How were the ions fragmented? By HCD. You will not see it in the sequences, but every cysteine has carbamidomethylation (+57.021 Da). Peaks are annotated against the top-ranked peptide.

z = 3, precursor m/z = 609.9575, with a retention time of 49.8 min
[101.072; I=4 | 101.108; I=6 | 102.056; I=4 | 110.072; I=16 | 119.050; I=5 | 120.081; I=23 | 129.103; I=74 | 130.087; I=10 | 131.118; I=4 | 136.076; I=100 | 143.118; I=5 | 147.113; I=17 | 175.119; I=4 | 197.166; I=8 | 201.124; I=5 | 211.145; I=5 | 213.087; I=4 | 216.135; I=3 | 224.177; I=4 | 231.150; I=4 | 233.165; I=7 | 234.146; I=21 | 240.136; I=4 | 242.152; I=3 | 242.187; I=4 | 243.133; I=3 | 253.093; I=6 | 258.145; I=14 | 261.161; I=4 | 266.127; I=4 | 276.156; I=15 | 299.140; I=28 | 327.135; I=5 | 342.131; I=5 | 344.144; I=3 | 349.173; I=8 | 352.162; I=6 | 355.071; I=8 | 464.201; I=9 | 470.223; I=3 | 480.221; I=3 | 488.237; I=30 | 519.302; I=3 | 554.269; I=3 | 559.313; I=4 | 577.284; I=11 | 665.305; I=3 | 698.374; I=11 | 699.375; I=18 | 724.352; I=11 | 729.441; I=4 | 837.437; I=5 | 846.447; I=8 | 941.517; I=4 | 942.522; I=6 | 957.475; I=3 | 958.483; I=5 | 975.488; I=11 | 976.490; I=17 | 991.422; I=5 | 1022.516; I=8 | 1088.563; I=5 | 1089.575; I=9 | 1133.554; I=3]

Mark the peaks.
147.113 y1+ | 234.146 y2+ | 349.173 y3+ | 464.201 y4+ | 577.284 y5+ | 724.352 y6+ | 837.437 y7+ | 1022.516 y9+ | 327.135 b2+ | 991.422 b8+ | 129.103 y1-H2O+ | 130.087 y1-NH3+ | 216.135 y2-H2O+ | 1133.554 y10-NH3+ | 299.140 a2+ | 233.165 int(LF-CO) | 242.152 int(QL) | 253.093 int(DH) | 261.161 int(LF) | 266.127 int(HQ) | 344.144 int(LDD) | 352.162 int(VDH) | 480.221 int(VDHQ) | 101.072 imm. Q | 101.108 imm. K | 110.072 imm. H | 120.081 imm. F | 136.076 imm. Y

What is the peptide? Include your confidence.
- YYVDHQGQLFLDDSK	99%

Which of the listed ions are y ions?
y1, y2, y3, y4, y5, y6, y7 and y9.

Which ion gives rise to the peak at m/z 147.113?
The identity of the m/z 147.113 peak is y1+: the last residue (K), charge 1+.